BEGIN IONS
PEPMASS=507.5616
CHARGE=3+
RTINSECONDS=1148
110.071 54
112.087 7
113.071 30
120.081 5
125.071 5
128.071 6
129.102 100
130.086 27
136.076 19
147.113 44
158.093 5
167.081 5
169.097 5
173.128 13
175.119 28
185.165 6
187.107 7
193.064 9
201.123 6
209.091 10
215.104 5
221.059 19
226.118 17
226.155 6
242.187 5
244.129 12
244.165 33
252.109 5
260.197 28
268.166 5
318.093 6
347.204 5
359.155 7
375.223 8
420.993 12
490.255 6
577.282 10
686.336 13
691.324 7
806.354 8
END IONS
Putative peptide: VDKDEQDNSDDLK (almost certain, 99%)
Molecular formula: C60H97N17O29 | Monoisotopic mass: 1519.6638 Da | Precursor error: -0.6 ppm | Explained intensity: 44% | Bonds covered: 8 of 12 | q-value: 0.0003 | Protein match: Uncharacterized protein YGR237C (YGR237C, P50089) | Protein's organism: Saccharomyces cerevisiae | Neutral mass: 1519.663 Da
Peak assignments:
147.113  y1
260.197  y2
375.223  y3
490.255  y4
577.282  y5
691.324  y6
806.354  y7
215.104  b2
129.102  y1-H2O
130.086  y1-NH3
242.187  y2-H2O
187.107  a2
318.093  int. SDD
359.155  int. DKD

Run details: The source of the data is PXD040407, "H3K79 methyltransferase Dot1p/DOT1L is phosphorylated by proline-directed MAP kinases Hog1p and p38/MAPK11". The analysed material came from Saccharomyces cerevisiae. The proteins were cleaved with trypsin. Acquisition was done on Q Exactive HF.